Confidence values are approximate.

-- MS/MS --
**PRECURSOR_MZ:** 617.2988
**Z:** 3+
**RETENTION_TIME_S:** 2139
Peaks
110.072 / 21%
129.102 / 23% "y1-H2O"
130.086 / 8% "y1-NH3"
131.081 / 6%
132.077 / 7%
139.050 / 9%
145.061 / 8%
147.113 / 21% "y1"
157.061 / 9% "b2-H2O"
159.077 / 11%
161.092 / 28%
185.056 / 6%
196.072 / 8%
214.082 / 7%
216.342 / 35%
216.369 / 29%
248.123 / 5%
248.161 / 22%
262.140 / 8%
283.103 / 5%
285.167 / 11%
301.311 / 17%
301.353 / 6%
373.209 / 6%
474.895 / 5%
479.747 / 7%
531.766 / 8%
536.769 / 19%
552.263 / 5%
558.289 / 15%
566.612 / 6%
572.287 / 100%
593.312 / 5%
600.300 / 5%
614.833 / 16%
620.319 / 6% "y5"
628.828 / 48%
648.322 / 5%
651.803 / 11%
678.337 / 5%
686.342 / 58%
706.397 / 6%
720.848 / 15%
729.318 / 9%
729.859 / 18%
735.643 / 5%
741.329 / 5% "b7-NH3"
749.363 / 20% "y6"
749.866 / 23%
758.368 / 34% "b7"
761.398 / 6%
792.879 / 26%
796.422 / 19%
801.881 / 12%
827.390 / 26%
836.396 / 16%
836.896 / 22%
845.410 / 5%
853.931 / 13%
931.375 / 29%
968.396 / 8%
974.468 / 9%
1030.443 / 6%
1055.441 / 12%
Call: SSLLDQNLTEEEVNMK (prob. 0.90)
Molecular formula: C76H128N20O31S | Calculated monoisotopic mass: 1848.8775 Da | Precursor mass error: -1.6 ppm | Share of listed intensity explained: 13% | Cleavages seen: 4 of 15 | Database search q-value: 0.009 | Species: Mus musculus | Order not shown by the fragments: S1-N7, L8-E10, E12-M15

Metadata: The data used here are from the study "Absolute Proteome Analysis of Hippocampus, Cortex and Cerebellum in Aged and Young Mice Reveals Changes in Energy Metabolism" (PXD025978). Material from Mus musculus was analysed. Recorded for this sample: strain: C57BL/10J; extract: SDS lysate, MED FASP LysC and trypsin digest. Digestion was done with trypsin. Instrument used: Q Exactive HF. Fragmentation used: HCD.